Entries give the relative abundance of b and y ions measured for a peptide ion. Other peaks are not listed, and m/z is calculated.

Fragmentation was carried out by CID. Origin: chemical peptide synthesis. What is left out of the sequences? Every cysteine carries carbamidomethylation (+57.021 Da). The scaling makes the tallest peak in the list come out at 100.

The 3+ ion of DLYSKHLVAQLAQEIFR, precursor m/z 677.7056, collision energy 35
m/z 218.14 (I=1) (y3(2+));
m/z 229.12 (I=8) (b2);
m/z 304.16 (I=1) (b5(2+));
m/z 322.19 (I=17) (y2);
m/z 372.69 (I=1) (b6(2+));
m/z 382.21 (I=1) (y6(2+));
m/z 392.18 (I=7) (b3);
m/z 429.23 (I=8) (b7(2+));
m/z 435.27 (I=17) (y3);
m/z 438.75 (I=3) (y7(2+));
m/z 478.76 (I=16) (b8(2+));
m/z 479.21 (I=16) (b4);
m/z 502.78 (I=4) (y8(2+));
m/z 514.28 (I=11) (b9(2+));
m/z 538.30 (I=7) (y9(2+));
m/z 564.31 (I=30) (y4);
m/z 578.31 (I=34) (b10(2+));
m/z 587.83 (I=2) (y10(2+));
m/z 607.31 (I=1) (b5);
m/z 634.85 (I=79) (b11(2+));
m/z 644.37 (I=1) (y11(2+));
m/z 670.37 (I=23) (b12(2+));
m/z 692.37 (I=59) (y5);
m/z 712.90 (I=6) (y12(2+));
m/z 734.40 (I=18) (b13(2+));
m/z 744.37 (I=3) (b6);
m/z 763.41 (I=100) (y6);
m/z 776.95 (I=6) (y13(2+));
m/z 798.92 (I=22) (b14(2+));
m/z 820.47 (I=28) (y14(2+));
m/z 855.46 (I=20) (b15(2+));
m/z 857.45 (I=9) (b7);
m/z 876.49 (I=46) (y7);
m/z 902.00 (I=49) (y15(2+));
m/z 929.00 (I=9) (b16(2+));
m/z 956.52 (I=16) (b8);
m/z 958.54 (I=2) (y16(2+));
m/z 1004.55 (I=17) (y8);
m/z 1027.56 (I=13) (b9);
m/z 1075.59 (I=22) (y9);
m/z 1155.62 (I=5) (b10);
m/z 1174.66 (I=3) (y10);
m/z 1268.70 (I=1) (b11);
m/z 1287.74 (I=1) (y11);
m/z 1339.74 (I=1) (b12);
m/z 1424.80 (I=1) (y12)

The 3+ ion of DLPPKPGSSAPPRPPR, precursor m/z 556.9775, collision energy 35
m/z 175.12 (I=1) (y1);
m/z 185.12 (I=1) (y3(2+));
m/z 229.12 (I=3) (b2);
m/z 263.17 (I=1) (y4(2+));
m/z 272.17 (I=1) (y2);
m/z 276.16 (I=1) (b5(2+));
m/z 326.17 (I=2) (b3);
m/z 353.20 (I=1) (b7(2+));
m/z 360.22 (I=3) (y6(2+));
m/z 369.22 (I=2) (y3);
m/z 395.74 (I=1) (y7(2+));
m/z 423.22 (I=1) (b4);
m/z 439.25 (I=1) (y8(2+));
m/z 440.23 (I=1) (b9(2+));
m/z 511.28 (I=3) (y10(2+));
m/z 524.28 (I=1) (b11(2+));
m/z 525.33 (I=1) (y4);
m/z 551.32 (I=11) (b5);
m/z 559.81 (I=8) (y11(2+));
m/z 572.80 (I=1) (b12(2+));
m/z 622.38 (I=1) (y5);
m/z 623.85 (I=9) (y12(2+));
m/z 648.37 (I=1) (b6);
m/z 650.85 (I=1) (b13(2+));
m/z 672.38 (I=100) (y13(2+));
m/z 699.38 (I=1) (b14(2+));
m/z 705.39 (I=2) (b7);
m/z 719.43 (I=2) (y6);
m/z 720.91 (I=62) (y14(2+));
m/z 747.91 (I=7) (b15(2+));
m/z 777.45 (I=1) (y15(2+));
m/z 790.47 (I=1) (y7);
m/z 792.43 (I=1) (b8);
m/z 877.50 (I=1) (y8);
m/z 879.46 (I=1) (b9);
m/z 950.49 (I=1) (b10);
m/z 964.53 (I=1) (y9);
m/z 1021.55 (I=1) (y10)

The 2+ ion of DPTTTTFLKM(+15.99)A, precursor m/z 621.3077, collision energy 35
m/z 213.09 (I=3) (b2);
m/z 237.09 (I=36) (y2);
m/z 313.17 (I=1) (y5(2+));
m/z 314.13 (I=16) (b3);
m/z 365.19 (I=60) (y3);
m/z 414.22 (I=2) (y7(2+));
m/z 415.18 (I=10) (b4);
m/z 464.74 (I=1) (y8(2+));
m/z 478.27 (I=34) (y4);
m/z 503.27 (I=3) (b9(2+));
m/z 515.27 (I=12) (y9(2+));
m/z 516.23 (I=18) (b5);
m/z 563.79 (I=45) (y10(2+));
m/z 576.78 (I=76) (b10(2+));
m/z 625.34 (I=3) (y5);
m/z 726.39 (I=54) (y6);
m/z 764.35 (I=27) (b7);
m/z 827.43 (I=74) (y7);
m/z 877.43 (I=97) (b8);
m/z 928.48 (I=38) (y8);
m/z 1005.53 (I=100) (b9);
m/z 1029.53 (I=16) (y9);
m/z 1126.58 (I=1) (y10);
m/z 1152.56 (I=1) (b10)

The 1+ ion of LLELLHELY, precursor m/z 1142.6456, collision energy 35
m/z 356.22 (I=1) (b3);
m/z 424.21 (I=1) (y3);
m/z 469.30 (I=3) (b4);
m/z 561.27 (I=17) (y4);
m/z 582.39 (I=3) (b5);
m/z 674.35 (I=7) (y5);
m/z 719.45 (I=27) (b6);
m/z 787.43 (I=4) (y6);
m/z 848.49 (I=92) (b7);
m/z 916.48 (I=5) (y7);
m/z 961.57 (I=100) (b8);
m/z 1029.56 (I=1) (y8)

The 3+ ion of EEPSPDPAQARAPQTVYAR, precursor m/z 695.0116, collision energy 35
m/z 246.16 (I=1) (y2);
m/z 259.09 (I=2) (b2);
m/z 305.17 (I=1) (y5(2+));
m/z 356.15 (I=1) (b3);
m/z 369.20 (I=1) (y6(2+));
m/z 409.22 (I=1) (y3);
m/z 417.73 (I=3) (y7(2+));
m/z 443.18 (I=1) (b4);
m/z 453.25 (I=1) (y8(2+));
m/z 508.29 (I=1) (y4);
m/z 531.30 (I=3) (y9(2+));
m/z 540.23 (I=1) (b5);
m/z 566.81 (I=6) (y10(2+));
m/z 589.78 (I=1) (b11(2+));
m/z 609.34 (I=100) (y5);
m/z 625.29 (I=1) (b12(2+));
m/z 630.84 (I=3) (y11(2+));
m/z 655.26 (I=1) (b6);
m/z 666.36 (I=2) (y12(2+));
m/z 673.82 (I=4) (b13(2+));
m/z 714.89 (I=17) (y13(2+));
m/z 737.39 (I=1) (y6);
m/z 752.31 (I=1) (b7);
m/z 772.40 (I=1) (y14(2+));
m/z 788.37 (I=1) (b15(2+));
m/z 820.93 (I=30) (y15(2+));
m/z 823.35 (I=1) (b8);
m/z 834.45 (I=2) (y7);
m/z 864.44 (I=3) (y16(2+));
m/z 905.48 (I=1) (y8);
m/z 912.97 (I=25) (y17(2+));
m/z 919.44 (I=1) (b17(2+));
m/z 954.96 (I=1) (b18(2+));
m/z 977.49 (I=1) (y18(2+));
m/z 1022.44 (I=1) (b10);
m/z 1061.59 (I=1) (y9);
m/z 1132.62 (I=1) (y10);
m/z 1249.58 (I=1) (b12);
m/z 1260.68 (I=1) (y11)